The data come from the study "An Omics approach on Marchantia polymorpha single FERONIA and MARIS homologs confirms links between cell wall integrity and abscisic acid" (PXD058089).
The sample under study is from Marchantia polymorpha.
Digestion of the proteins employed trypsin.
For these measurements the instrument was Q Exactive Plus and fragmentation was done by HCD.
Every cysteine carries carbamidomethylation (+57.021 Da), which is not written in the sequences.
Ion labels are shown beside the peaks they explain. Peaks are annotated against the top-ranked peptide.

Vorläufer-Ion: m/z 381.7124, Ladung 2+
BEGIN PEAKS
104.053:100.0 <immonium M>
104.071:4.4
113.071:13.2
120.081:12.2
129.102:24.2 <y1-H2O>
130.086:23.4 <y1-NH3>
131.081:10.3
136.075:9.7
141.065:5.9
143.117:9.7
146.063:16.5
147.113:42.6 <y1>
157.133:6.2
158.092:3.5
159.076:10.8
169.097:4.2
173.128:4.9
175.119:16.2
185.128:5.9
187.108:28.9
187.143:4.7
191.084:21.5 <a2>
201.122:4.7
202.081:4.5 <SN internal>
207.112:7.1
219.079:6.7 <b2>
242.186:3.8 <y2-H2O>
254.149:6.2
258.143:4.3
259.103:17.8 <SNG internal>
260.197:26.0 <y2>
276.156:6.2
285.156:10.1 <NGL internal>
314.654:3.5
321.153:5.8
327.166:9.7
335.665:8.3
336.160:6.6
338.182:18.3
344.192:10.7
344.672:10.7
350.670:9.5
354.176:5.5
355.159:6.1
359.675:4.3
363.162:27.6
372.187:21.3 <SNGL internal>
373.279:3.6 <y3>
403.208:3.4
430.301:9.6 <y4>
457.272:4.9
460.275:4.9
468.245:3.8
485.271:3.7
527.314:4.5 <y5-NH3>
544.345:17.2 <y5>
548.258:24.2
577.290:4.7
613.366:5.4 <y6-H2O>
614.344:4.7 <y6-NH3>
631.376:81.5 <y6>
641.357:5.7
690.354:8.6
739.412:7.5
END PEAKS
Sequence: MSNGLIK
Reliability: almost certain, 99%
PTMs: none | Chemical formula: C32H59N9O10S | Monoisotopic mass: 761.4106 Da | Share of listed intensity explained: 52% | Cleavages seen: 6 of 6 | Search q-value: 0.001 | From protein: Elongation factor G, chloroplastic (AXG93_4577s1040, A0A176W5Y1) | Position in protein: 516-522 | Protein's organism: Marchantia polymorpha | Order not shown by the fragments: none